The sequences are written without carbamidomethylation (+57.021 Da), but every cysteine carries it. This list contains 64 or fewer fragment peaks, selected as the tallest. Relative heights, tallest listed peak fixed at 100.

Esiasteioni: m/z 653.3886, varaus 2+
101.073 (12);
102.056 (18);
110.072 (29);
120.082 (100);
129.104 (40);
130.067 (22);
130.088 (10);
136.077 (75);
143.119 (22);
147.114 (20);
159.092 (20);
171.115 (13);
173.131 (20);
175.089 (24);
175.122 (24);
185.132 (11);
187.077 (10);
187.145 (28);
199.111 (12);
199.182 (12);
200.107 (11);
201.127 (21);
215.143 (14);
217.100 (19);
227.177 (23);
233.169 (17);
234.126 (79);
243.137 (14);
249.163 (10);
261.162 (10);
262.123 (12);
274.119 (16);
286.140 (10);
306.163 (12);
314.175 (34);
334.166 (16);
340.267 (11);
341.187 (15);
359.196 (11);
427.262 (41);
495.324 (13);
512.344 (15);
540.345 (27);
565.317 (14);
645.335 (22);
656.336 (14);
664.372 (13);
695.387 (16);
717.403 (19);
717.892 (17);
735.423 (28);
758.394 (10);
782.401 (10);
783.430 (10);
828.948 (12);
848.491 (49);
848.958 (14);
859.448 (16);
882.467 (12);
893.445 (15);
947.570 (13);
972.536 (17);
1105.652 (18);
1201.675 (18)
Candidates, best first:
- VTGTVLAVFGSVR (near certain)
Molecular formula: C59H100N16O17
Share of listed intensity explained: 26%
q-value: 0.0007
From protein: DNA polymerase delta subunit 2 (POLD2, P49005)
Protein's organism: Homo sapiens
Specificity: one end was not made by the enzyme
Order taken from the database: V1-T2, G3-T4, F9-V12
Fragment annotation: 120.082: Imm-F; 173.131: a2; 175.122: y1; 201.127: b2; 341.187: b4-H2O; 359.196: b4; 565.317: y5; 664.372: y6; 717.403: y7-H2O; 735.423: y7; 848.491: y8; 947.570: y9; 1105.652: y11

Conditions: Derived from Homo sapiens. Sample details: strain: HK-2; material: cells. The proteins had been digested by trypsin. Instrument used: Q Exactive. Fragmentation used: HCD.